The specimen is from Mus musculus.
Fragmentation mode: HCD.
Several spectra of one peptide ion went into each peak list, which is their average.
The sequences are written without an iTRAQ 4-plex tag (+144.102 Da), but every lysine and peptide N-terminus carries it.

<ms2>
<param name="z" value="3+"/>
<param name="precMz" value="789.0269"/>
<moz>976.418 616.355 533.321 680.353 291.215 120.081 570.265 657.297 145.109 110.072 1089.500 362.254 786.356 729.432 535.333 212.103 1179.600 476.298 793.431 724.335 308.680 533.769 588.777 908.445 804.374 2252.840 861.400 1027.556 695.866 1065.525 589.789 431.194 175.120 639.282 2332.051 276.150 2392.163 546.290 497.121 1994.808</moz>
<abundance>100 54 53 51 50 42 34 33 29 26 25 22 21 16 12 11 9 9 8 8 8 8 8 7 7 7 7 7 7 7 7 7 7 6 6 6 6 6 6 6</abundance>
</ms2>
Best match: YFDSFGDLSSAS(ph)AIM(ox)GNAK
Conf.: 45%
Could also be: YFDSFGDLSS(ph)ASAIM(ox)GNAK, 45%; YFDSFGDLS(ph)SASAIM(ox)GNAK, 5%
The fragments leave the site open.
Protein's organism: Mus musculus
Interpreted peaks (best match): b7 = 976.418, y5-CH4SO = 616.355, y4 = 533.321, y5 = 680.353, y1 = 291.215, immonium F = 120.081, b3 = 570.265, b4 = 657.297, tag ion = 145.109, b8 = 1089.500, y2 = 362.254, b5-H2O = 786.356, y6-CH4SO = 729.432, y3 = 476.298, y6 = 793.431, b5 = 804.374, b6 = 861.400, y11-H3PO4++ = 589.789, b4-H2O = 639.282, y10-H3PO4++ = 546.290